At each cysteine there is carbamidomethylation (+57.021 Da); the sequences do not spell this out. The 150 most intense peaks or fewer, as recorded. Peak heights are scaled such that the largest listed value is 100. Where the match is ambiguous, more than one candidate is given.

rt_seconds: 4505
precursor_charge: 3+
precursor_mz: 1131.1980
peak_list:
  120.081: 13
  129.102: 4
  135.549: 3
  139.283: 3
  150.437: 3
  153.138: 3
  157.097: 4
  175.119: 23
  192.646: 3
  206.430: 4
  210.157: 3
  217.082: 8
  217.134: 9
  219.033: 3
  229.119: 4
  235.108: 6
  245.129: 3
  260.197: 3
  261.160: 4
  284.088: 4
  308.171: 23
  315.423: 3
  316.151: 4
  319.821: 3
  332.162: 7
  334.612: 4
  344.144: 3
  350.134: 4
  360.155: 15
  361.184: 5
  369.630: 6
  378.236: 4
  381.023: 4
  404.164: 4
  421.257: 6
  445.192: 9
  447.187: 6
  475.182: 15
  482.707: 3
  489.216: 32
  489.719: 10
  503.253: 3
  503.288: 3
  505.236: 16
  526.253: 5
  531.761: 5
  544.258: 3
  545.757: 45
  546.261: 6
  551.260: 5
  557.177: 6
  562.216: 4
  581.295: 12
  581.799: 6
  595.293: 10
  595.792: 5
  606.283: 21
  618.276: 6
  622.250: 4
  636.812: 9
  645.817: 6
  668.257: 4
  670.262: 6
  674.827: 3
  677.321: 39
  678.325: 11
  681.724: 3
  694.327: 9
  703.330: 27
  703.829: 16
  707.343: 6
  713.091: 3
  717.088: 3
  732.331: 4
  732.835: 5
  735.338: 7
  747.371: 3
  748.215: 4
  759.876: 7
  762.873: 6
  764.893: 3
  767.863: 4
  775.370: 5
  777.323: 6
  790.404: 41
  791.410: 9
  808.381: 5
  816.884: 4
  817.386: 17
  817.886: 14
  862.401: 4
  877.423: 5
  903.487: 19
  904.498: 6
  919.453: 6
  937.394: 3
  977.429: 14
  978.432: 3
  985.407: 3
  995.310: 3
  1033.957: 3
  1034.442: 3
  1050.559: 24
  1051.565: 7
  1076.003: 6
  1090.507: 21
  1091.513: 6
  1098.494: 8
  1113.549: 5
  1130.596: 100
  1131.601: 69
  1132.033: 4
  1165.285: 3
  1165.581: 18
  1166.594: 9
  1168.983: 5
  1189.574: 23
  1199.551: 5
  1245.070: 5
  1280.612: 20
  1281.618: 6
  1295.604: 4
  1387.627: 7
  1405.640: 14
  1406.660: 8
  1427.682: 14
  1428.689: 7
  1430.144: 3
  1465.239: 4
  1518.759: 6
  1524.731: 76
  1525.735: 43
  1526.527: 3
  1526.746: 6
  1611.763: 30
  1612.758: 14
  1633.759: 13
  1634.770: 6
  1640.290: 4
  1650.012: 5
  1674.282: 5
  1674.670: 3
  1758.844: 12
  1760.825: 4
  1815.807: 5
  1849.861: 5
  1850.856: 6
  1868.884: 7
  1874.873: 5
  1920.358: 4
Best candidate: VAHLGCHSDLVTDLDFSPFDDFLLATGSADR
Reliability: secure
Formula: C149H223N39O50S
Precursor error: -3.1 ppm
Explained intensity: 66%
Protein's organism: Homo sapiens
Observed mass: 3390.572 Da
Stretches of unproven order: V1-H3, G5-H7, G27-S28, A29-D30
Marked peaks: 1524.731 y14, 545.757 b10^2, 1525.735 y14 iso1, 790.404 y8, 677.321 y7, 489.216 b9^2, 1611.763 y15, 703.330 b13^2, 1050.559 y10, 175.119 y1, 1189.574 b11, 308.171 b3, 606.283 y6, 1090.507 b10, 1280.612 y12, 903.487 y9, 1165.581 y11, 817.386 b15^2, 505.236 y5, 703.829 b13^2 iso1, 475.182 int. PFDD, 360.155 int. PFD, 1427.682 y13, 977.429 b9, 1612.758 y15 iso1, 1405.640 b13, 817.886 b15^2 iso1, 120.081 imm F, 1633.759 b15, 1758.844 y16, 678.325 y7 iso1, 489.719 b9^2 iso1, 595.293 b11^2, 791.410 y8 iso1, 445.192 int. TDLD, 636.812 b12-H2O^2, 694.327 b13-H2O^2, 217.134 int. PF-CO, 217.082 int. TD, 1387.627 b13-H2O, 1428.689 y13 iso1, 735.338 int. PFDDFL, 332.162 int. FSP, 1051.565 y10 iso1, 759.876 b14^2, 546.261 b10^2 iso1, 1634.770 b15 iso1, 762.873 y14^2, 235.108 int. FS, 1850.856 b17-H2O iso1, 1281.618 y12 iso1, 645.817 b12^2, 421.257 b4, 1091.513 b10 iso1, 1526.746 y14 iso2, 447.187 int. DFSP, 904.498 y9 iso1, 1245.070 b22^2, 595.792 b11^2 iso1, 808.381 b15-H2O^2, 1849.861 b17-H2O, 775.370 b7, 361.184 y3, 261.160 int. FL, 622.250 int. PFDDF, 316.151 int. SDL, 350.134 int. DFS, 862.401 b8, 229.119 int. DL, 978.432 b9 iso1, 245.129 int. PF, 344.144 int. DLD, 747.371 a7

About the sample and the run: The biological source of the sample is Homo sapiens. Experimental condition: clinical group: histologically normal; time: adult; material: CD4+ T cells; extract: basic reversed-phase peptide fractionation; method: basic reversed-phase fractionation, LTQ Orbitrap Elite; fraction: 15. The protease used was trypsin. Fragmentation was carried out by HCD.